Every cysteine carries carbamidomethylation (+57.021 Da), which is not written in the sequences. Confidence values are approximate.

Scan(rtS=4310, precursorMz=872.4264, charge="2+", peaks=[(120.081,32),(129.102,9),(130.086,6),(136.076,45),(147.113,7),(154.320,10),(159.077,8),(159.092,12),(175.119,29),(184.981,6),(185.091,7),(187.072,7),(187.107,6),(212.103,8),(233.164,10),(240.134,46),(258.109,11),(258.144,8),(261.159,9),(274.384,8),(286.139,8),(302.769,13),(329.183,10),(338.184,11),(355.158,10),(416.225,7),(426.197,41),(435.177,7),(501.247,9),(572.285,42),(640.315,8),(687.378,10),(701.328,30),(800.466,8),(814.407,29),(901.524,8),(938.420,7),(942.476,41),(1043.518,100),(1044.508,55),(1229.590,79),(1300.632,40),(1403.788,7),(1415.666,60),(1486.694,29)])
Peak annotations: y1 = 175.119; y2 = 338.184; y3 = 501.247; y4 = 572.285; y6 = 814.407; y7 = 942.476; y9 = 1229.590; y10 = 1300.632; y11 = 1415.666; y12 = 1486.694; b2 = 159.077; b3 = 258.144; b4 = 329.183; b7 = 701.328; b10 = 1043.518; b3-H2O = 240.134; b5-H2O = 426.197; internal AD = 187.072; internal SV = 187.107; internal ADA = 258.109; internal VAD = 286.139; imm Y = 136.076; imm W = 159.092
Call: ASVADAWTQLEAYYR
Est. probability: 90%
Molecular formula: C79H114N20O25; Calculated monoisotopic mass: 1742.8264 Da; Bond coverage: 13 of 14; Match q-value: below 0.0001; Stretches of unproven order: A1-S2

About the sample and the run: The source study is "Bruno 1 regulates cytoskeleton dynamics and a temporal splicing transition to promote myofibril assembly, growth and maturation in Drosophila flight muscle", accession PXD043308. Biological source: Drosophila melanogaster. Sample details: material: flight muscle. Digestion protease: trypsin. The mass spectrometer used was Q Exactive HF, with HCD as the fragmentation method.